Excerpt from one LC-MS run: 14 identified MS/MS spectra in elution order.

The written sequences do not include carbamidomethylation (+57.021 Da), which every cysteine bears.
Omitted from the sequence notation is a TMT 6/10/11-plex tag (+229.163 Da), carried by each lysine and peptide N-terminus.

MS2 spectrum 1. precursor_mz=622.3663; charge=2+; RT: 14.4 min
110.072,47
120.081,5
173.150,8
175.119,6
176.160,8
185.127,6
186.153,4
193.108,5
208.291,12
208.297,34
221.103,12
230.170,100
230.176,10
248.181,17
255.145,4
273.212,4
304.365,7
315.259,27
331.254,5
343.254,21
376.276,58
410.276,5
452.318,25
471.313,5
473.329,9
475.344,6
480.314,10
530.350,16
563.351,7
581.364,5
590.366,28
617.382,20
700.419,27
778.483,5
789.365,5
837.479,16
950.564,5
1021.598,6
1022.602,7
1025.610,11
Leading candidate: IHM[Oxidation]SGPK
Confidence: very high, 99%
Calculated mass: 1242.7160 Da; Mass error: +1.6 ppm; Backbone bonds with an ion: 6 of 6; Source protein: Neuroblast differentiation-associated protein AHNAK (AHNAK, Q09666); Protein positions: 5028-5034
Peaks accounted for:
imm. H: 110.072
tag ion: 230.170
a1+: 315.259
b1+: 343.254
y1+: 376.276
a2+: 452.318
y2+: 473.329
b2+: 480.314
y3+: 530.350
b3-CH4SO+: 563.351
p-CH4SO++: 590.366
y4+: 617.382
y5-CH4SO+: 700.419
y6-CH4SO+: 837.479

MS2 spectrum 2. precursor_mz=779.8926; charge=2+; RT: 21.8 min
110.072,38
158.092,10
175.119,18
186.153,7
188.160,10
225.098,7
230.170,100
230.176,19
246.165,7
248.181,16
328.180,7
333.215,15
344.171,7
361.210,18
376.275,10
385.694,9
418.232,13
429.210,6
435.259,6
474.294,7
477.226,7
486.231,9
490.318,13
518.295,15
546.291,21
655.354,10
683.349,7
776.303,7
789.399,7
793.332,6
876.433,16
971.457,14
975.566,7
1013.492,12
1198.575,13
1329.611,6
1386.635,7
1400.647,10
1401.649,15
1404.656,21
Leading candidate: MGQHSSNVQWR
Confidence: very high, 99%
Calculated mass: 1557.7673 Da; Mass error: +2.1 ppm; Backbone bonds with an ion: 9 of 10; Source protein: E3 SUMO-protein ligase RanBP2 (RANBP2, P49792); Protein positions: 300-310
Peaks accounted for:
imm. H: 110.072
y1-NH3+: 158.092
y1+: 175.119
HS internal: 225.098
tag ion: 230.170
a1+: 333.215
y2-NH3+: 344.171
b1+: 361.210
b5++: 385.694
b2+: 418.232
b6++: 429.210
b7-H2O++: 477.226
b7++: 486.231
a3+: 518.295
b3+: 546.291
a4+: 655.354
b4+: 683.349
y6+: 789.399
y7+: 876.433
b7+: 971.457
y8+: 1013.492
b9+: 1198.575

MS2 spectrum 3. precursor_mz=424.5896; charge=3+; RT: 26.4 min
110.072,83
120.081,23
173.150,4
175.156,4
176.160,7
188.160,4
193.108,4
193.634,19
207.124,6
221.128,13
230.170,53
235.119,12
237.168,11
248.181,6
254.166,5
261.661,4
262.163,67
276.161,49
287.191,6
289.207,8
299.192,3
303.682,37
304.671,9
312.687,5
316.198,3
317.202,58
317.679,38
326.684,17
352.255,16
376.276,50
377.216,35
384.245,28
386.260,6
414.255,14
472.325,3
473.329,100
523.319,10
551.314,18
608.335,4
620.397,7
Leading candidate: SPHTFPK
Confidence: very high, 98%
Calculated mass: 1270.7440 Da; Mass error: +2.4 ppm; Backbone bonds with an ion: 6 of 6; Source protein: Polypeptide N-acetylgalactosaminyltransferase 6 (GALNT6, Q8NCL4); Protein positions: 413-419
Peaks accounted for:
imm. H: 110.072
imm. F: 120.081
PH-CO internal: 207.124
tag ion: 230.170
PH internal: 235.119
y2++: 237.168
b3++: 276.161
a1+: 289.207
b1+: 317.202
b4-H2O++: 317.679
b4++: 326.684
y1+: 376.276
a2+: 386.260
b2+: 414.255
y2+: 473.329
a3+: 523.319
b3+: 551.314
y3+: 620.397

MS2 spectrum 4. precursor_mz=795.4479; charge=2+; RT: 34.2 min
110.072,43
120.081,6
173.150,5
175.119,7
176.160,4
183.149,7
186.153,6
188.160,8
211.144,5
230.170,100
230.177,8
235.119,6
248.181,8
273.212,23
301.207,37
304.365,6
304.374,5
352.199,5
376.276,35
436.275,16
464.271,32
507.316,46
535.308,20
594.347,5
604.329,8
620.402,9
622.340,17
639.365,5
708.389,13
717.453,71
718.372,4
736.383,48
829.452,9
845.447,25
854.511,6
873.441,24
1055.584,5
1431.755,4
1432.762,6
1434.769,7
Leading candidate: AYASNHPIMK
Confidence: very high, 99%
Calculated mass: 1588.8801 Da; Mass error: +0.7 ppm; Backbone bonds with an ion: 9 of 9; Source protein: Carboxypeptidase D (CPD, O75976); Protein positions: 294-303
Peaks accounted for:
imm. H: 110.072
PI-CO internal: 183.149
PI internal: 211.144
tag ion: 230.170
HP internal: 235.119
a1+: 273.212
b1+: 301.207
y1+: 376.276
a2+: 436.275
b2+: 464.271
y2+: 507.316
b3+: 535.308
a4+: 594.347
b4-H2O+: 604.329
y3+: 620.402
b4+: 622.340
a5+: 708.389
y4+: 717.453
b5-H2O+: 718.372
b5+: 736.383
a6+: 845.447
y5+: 854.511
b6+: 873.441
y7+: 1055.584

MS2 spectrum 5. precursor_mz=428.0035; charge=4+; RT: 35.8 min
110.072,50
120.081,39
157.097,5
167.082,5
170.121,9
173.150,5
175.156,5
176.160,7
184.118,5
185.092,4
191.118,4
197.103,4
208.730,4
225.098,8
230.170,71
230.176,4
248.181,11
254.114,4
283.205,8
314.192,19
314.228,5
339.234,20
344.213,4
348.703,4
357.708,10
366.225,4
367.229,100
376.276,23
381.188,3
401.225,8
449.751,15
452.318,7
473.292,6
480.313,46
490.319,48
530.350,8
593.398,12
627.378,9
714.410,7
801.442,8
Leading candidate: HIIFAPSSHNK
Confidence: very high, 99%
Calculated mass: 1707.9826 Da; Mass error: +1.3 ppm; Backbone bonds with an ion: 9 of 10; Source protein: N-acetylated-alpha-linked acidic dipeptidase 2 (NAALAD2, Q9Y3Q0); Protein positions: 679-689
Peaks accounted for:
imm. H: 110.072
imm. F: 120.081
PS-CO internal: 157.097
PS-H2O internal: 167.082
b1++: 184.118
PS internal: 185.092
SH-CO internal: 197.103
SH internal: 225.098
tag ion: 230.170
y3++: 314.192
a1+: 339.234
y4-H2O++: 348.703
y4++: 357.708
b1+: 367.229
y1+: 376.276
y5++: 401.225
y6++: 449.751
a2+: 452.318
y2-NH3+: 473.292
b2+: 480.313
y2+: 490.319
b3+: 593.398
y3+: 627.378
y4+: 714.410
y5+: 801.442

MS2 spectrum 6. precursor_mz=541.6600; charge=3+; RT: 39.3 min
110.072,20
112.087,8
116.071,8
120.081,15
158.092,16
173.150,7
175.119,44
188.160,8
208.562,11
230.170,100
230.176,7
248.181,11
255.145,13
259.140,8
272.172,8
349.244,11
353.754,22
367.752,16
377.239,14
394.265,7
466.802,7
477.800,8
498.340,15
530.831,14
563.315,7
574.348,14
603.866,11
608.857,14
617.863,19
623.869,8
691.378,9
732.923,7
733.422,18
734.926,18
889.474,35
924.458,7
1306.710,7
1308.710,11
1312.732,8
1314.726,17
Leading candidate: FKPTQSSLTR
Confidence: very high, 99%
Calculated mass: 1621.9557 Da; Mass error: +1.5 ppm; Backbone bonds with an ion: 7 of 9; Source protein: Zinc finger protein 638 (ZNF638, Q14966); Protein positions: 1456-1465
Peaks accounted for:
imm. R-NH3: 112.087
imm. F: 120.081
y1-NH3+: 158.092
y1+: 175.119
tag ion: 230.170
y2-NH3+: 259.140
a1+: 349.244
b2++: 367.752
b1+: 377.239
b4++: 466.802
b5++: 530.831
y5+: 563.315
b6++: 574.348
b7-H2O++: 608.857
b7++: 617.863
y9++: 623.869
y6+: 691.378
y8+: 889.474

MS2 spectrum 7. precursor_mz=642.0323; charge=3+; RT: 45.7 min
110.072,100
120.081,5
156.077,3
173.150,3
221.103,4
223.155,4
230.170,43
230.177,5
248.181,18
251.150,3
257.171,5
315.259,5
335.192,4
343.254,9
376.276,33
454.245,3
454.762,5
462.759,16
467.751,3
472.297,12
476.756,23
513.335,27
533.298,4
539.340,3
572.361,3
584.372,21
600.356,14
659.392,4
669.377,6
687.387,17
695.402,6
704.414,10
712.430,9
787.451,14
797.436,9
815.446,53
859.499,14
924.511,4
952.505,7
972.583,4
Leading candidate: IEQSQHLFQAHK
Confidence: very high, 99%
Calculated mass: 1923.0732 Da; Mass error: +1.0 ppm; Backbone bonds with an ion: 11 of 11; Source protein: Arfaptin-1 (ARFIP1, P53367); Protein positions: 290-301
Peaks accounted for:
imm. H: 110.072
imm. F: 120.081
HL-CO internal: 223.155
tag ion: 230.170
HL internal: 251.150
y2++: 257.171
a1+: 315.259
b1+: 343.254
y1+: 376.276
b6-H2O++: 467.751
b2+: 472.297
b6++: 476.756
y2+: 513.335
b7++: 533.298
a3+: 572.361
y3+: 584.372
b3+: 600.356
a4+: 659.392
b4-H2O+: 669.377
b4+: 687.387
y4-NH3+: 695.402
y4+: 712.430
a5+: 787.451
b5-H2O+: 797.436
b5+: 815.446
y5+: 859.499
a6+: 924.511
b6+: 952.505
y6+: 972.583

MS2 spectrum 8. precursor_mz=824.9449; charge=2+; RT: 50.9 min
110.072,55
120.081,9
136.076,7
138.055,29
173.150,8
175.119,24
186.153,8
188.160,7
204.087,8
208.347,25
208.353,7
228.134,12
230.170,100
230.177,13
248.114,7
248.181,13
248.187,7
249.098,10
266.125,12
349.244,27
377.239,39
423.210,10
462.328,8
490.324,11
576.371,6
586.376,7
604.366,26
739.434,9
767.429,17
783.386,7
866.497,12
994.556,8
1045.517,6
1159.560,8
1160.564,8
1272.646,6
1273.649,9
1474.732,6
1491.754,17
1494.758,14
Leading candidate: FLNYVQSQHQR
Confidence: very high, 99%
Calculated mass: 1647.8684 Da; Mass error: +4.1 ppm; Backbone bonds with an ion: 7 of 10; Source protein: 2-methoxy-6-polyprenyl-1,4-benzoquinol methylase, mitochondrial (COQ5, Q5HYK3); Protein positions: 124-134
Peaks accounted for:
imm. H: 110.072
imm. F: 120.081
imm. Y: 136.076
y1+: 175.119
LN internal: 228.134
tag ion: 230.170
QH internal: 266.125
a1+: 349.244
b1+: 377.239
y3-NH3+: 423.210
a2+: 462.328
b2+: 490.324
a3+: 576.371
b3+: 604.366
a4+: 739.434
b4+: 767.429
y6+: 783.386
b5+: 866.497
b6+: 994.556
y8+: 1045.517
y9+: 1159.560
y9+ iso1: 1160.564
y10+: 1272.646

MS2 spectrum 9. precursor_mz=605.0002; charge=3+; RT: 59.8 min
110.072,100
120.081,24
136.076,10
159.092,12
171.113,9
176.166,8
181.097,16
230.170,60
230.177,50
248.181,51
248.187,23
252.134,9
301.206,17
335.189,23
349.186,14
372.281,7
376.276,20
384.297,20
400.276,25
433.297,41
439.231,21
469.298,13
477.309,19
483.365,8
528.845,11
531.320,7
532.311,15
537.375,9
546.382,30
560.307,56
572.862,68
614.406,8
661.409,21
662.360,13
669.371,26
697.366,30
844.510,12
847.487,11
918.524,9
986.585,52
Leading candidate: AVCHPTAWDLGK
Confidence: very high, 99%
Calculated mass: 1811.9758 Da; Mass error: +1.6 ppm; Backbone bonds with an ion: 10 of 11; Source protein: Angiotensin-converting enzyme 2 (ACE2, Q9BYF1); Protein positions: 342-353
Peaks accounted for:
imm. H: 110.072
imm. W: 159.092
LG internal: 171.113
tag ion: 230.170
b1+: 301.206
b4++: 349.186
a2+: 372.281
y1+: 376.276
b2+: 400.276
y2+: 433.297
b6-H2O++: 439.231
a3+: 532.311
y3+: 546.382
b3+: 560.307
y4+: 661.409
a4+: 669.371
b4+: 697.366
y5+: 847.487
y6+: 918.524

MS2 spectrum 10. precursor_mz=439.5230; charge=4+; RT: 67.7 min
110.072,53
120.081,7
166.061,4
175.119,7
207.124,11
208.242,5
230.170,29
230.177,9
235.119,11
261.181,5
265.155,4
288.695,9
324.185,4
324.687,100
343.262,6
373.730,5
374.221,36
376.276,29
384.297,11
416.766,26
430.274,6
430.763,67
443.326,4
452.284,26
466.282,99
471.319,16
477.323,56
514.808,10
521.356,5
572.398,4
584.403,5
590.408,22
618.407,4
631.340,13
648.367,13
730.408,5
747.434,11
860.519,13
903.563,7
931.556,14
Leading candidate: RFDVLAPHLTK
Confidence: very high, 99%
Calculated mass: 1754.0609 Da; Mass error: +1.2 ppm; Backbone bonds with an ion: 8 of 10; Source protein: Unconventional myosin-XVIIIa (MYO18A, Q92614); Protein positions: 1124-1134
Peaks accounted for:
imm. H: 110.072
imm. F: 120.081
PH-CO internal: 207.124
tag ion: 230.170
PH internal: 235.119
b3++: 324.687
b4++: 374.221
y1+: 376.276
b5++: 430.763
b6++: 466.282
y2+: 477.323
b7++: 514.808
y3-H2O+: 572.398
y3+: 590.408
b3-NH3+: 631.340
b3+: 648.367
b4-NH3+: 730.408
b4+: 747.434
b5+: 860.519
a6+: 903.563
b6+: 931.556

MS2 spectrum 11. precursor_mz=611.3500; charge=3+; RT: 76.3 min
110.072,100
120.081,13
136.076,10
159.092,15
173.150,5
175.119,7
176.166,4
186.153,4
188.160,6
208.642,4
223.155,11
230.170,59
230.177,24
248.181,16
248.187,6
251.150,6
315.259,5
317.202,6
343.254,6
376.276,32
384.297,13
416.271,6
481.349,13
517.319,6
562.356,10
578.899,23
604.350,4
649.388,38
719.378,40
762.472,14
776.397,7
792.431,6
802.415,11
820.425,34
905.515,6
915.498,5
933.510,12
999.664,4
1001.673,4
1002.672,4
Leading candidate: SVTSDTIHISWK
Confidence: very high, 99%
Calculated mass: 1831.0245 Da; Mass error: +2.0 ppm; Backbone bonds with an ion: 11 of 11; Source protein: Leucine-rich repeat transmembrane protein FLRT3 (FLRT3, Q9NZU0); Protein positions: 417-428
Peaks accounted for:
imm. H: 110.072
imm. W: 159.092
IH-CO internal: 223.155
tag ion: 230.170
IH internal: 251.150
b1+: 317.202
y1+: 376.276
b2+: 416.271
b3+: 517.319
y2+: 562.356
b4+: 604.350
y3+: 649.388
b5+: 719.378
y4+: 762.472
a6+: 792.431
b6-H2O+: 802.415
b6+: 820.425
a7+: 905.515
b7-H2O+: 915.498
b7+: 933.510

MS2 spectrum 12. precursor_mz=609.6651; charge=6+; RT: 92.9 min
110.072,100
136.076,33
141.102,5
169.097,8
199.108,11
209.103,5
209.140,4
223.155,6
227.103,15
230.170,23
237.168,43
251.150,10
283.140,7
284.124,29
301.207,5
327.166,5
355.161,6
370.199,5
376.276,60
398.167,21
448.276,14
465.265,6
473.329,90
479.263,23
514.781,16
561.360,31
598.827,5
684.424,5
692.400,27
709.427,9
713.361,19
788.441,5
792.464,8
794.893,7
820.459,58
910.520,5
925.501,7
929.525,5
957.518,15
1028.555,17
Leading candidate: AFLMQHAPANDYLVTSHIHLHVPEGATPK
Confidence: high, 90%
Calculated mass: 3651.9390 Da; Mass error: +2.2 ppm; Backbone bonds with an ion: 12 of 28; Source protein: Lon protease homolog, mitochondrial (LONP1, P36776); Protein positions: 823-851
Peaks accounted for:
imm. H: 110.072
imm. Y: 136.076
AP-CO internal: 141.102
AP internal: 169.097
TP internal: 199.108
HA internal: 209.103
HI-CO internal: 223.155
PE internal: 227.103
tag ion: 230.170
y2++: 237.168
HI internal: 251.150
PAN internal: 283.140
PEG internal: 284.124
b1+: 301.207
GATP internal: 327.166
PEGA internal: 355.161
y1+: 376.276
PAND internal: 398.167
b2+: 448.276
y2+: 473.329
b6++: 479.263
b7++: 514.781
b3+: 561.360
b9++: 598.827
y5-H2O+: 684.424
b4+: 692.400
b11++: 713.361
a5+: 792.464
b12++: 794.893
b5+: 820.459
y7-H2O+: 910.520
a6+: 929.525
b6+: 957.518
b7+: 1028.555

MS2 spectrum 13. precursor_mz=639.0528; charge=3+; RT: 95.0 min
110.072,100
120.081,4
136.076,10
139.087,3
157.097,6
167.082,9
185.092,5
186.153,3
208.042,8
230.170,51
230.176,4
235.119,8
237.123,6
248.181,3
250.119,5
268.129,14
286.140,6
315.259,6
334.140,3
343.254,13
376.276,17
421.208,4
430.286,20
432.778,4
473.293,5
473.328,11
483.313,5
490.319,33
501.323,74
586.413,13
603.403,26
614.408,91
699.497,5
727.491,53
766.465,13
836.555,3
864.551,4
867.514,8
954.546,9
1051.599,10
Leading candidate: ISAILHPSTYLNK
Confidence: very high, 99%
Calculated mass: 1914.1344 Da; Mass error: +1.1 ppm; Backbone bonds with an ion: 12 of 12; Source protein: WD repeat-containing protein 36 (WDR36, Q8NI36); Protein positions: 151-163
Peaks accounted for:
imm. H: 110.072
imm. Y: 136.076
PS-CO internal: 157.097
PS-H2O internal: 167.082
PS internal: 185.092
tag ion: 230.170
HP internal: 235.119
PST-H2O internal: 268.129
PST internal: 286.140
a1+: 315.259
b1+: 343.254
y1+: 376.276
b2+: 430.286
b6++: 432.778
y2-NH3+: 473.293
a3+: 473.328
b3-H2O+: 483.313
y2+: 490.319
b3+: 501.323
a4+: 586.413
y3+: 603.403
b4+: 614.408
a5+: 699.497
b5+: 727.491
y4+: 766.465
a6+: 836.555
b6+: 864.551
y5+: 867.514
y6+: 954.546
y7+: 1051.599

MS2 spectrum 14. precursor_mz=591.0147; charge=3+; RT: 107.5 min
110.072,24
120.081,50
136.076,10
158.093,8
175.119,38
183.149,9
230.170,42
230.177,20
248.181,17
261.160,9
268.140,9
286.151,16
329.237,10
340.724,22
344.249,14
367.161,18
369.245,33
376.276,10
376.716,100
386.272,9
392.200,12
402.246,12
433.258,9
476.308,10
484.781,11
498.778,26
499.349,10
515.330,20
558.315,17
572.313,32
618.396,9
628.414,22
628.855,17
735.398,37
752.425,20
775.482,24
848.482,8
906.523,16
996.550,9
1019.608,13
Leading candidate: RPPGDIMFLLVQR
Confidence: very high, 99%
Calculated mass: 1770.0177 Da; Mass error: +2.6 ppm; Backbone bonds with an ion: 8 of 12; Source protein: Ubiquitin carboxyl-terminal hydrolase 39 (USP39, Q53GS9); Protein positions: 264-276
Peaks accounted for:
imm. F: 120.081
y1-NH3+: 158.093
y1+: 175.119
tag ion: 230.170
FL internal: 261.160
y2-NH3+: 286.151
PPGD internal: 367.161
b5++: 376.716
b1+: 386.272
IMF internal: 392.200
y3+: 402.246
b6++: 433.258
b7++: 498.778
y4+: 515.330
b8++: 572.313
y5+: 628.414
b9++: 628.855
b5-NH3+: 735.398
b5+: 752.425
y6+: 775.482
b6-NH3+: 848.482
y7+: 906.523
b7+: 996.550
y8+: 1019.608

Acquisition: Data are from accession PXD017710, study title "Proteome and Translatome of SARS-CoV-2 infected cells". The analysed material came from Homo sapiens. Proteolysis: trypsin. Recorded with HCD fragmentation (instrument: Q Exactive HF).